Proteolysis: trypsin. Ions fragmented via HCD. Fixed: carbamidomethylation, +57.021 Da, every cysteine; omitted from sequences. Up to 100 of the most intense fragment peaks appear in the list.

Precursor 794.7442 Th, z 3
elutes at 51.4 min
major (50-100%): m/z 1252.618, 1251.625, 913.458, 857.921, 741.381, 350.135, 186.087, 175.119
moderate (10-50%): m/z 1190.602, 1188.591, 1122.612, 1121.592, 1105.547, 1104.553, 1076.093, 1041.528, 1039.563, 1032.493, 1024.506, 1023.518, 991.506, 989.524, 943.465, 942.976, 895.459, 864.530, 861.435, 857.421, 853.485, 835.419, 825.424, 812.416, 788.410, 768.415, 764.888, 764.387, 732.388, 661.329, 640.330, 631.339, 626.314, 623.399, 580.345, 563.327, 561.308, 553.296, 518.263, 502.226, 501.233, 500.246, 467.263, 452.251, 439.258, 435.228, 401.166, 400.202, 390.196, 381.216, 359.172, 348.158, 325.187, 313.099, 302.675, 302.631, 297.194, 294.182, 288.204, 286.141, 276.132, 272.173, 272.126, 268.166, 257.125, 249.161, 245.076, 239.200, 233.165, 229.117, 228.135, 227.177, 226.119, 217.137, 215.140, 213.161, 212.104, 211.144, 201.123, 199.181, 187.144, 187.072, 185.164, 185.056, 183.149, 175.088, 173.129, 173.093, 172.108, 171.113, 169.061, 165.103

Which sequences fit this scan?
{"ANAPLIDTIDGIFQTATSTASFK": "firm, 99%"}

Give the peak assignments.
m/z 169.061: b2-NH3
m/z 186.087: b2
m/z 257.125: b3
m/z 286.141: int IDG
m/z 294.182: y2
m/z 381.216: y3
m/z 435.228: y4-NH3
m/z 439.258: int PLID
m/z 452.251: y4
m/z 467.263: b5
m/z 553.296: y5
m/z 563.327: b6-NH3
m/z 580.345: b6
m/z 640.330: y6
m/z 741.381: y7
m/z 812.416: y8
m/z 835.419: y16-H2O++
m/z 895.459: y9-H2O
m/z 913.458: y9
m/z 1023.518: y10-H2O
m/z 1024.506: y10-NH3
m/z 1041.528: y10
m/z 1188.591: y11